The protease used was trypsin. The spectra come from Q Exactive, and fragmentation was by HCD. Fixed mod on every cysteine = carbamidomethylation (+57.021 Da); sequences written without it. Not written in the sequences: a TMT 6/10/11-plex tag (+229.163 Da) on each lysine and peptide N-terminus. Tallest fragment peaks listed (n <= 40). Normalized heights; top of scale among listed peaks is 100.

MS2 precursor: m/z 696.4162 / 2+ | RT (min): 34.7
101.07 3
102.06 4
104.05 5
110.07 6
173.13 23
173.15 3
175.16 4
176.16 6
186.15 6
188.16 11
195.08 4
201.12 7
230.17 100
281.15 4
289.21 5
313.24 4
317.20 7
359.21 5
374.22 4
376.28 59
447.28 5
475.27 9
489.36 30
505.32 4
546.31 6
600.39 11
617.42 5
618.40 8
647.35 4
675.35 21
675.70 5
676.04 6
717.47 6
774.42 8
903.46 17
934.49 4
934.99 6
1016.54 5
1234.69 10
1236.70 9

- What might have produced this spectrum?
  SGTAEVELK
Est. probability: 90%

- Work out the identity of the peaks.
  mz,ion
376.28,y1
489.36,y2
618.40,y3
717.47,y4
317.20,b1
374.22,b2
475.27,b3
546.31,b4
675.35,b5
774.42,b6
903.46,b7
1016.54,b8
600.39,y3-18
289.21,a1
447.28,a3
647.35,a5
102.06,immonium E
230.17,cleaved tag

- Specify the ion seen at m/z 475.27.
  The peak at m/z 475.27 comes from b3, that is, the first 3 residues (SGT), charge 1+.

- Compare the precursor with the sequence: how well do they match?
  Calculated m/z: 696.4109; error: +7.5 ppm.

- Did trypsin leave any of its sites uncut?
  It has none.

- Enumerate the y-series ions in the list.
  y1, y2, y3 and y4.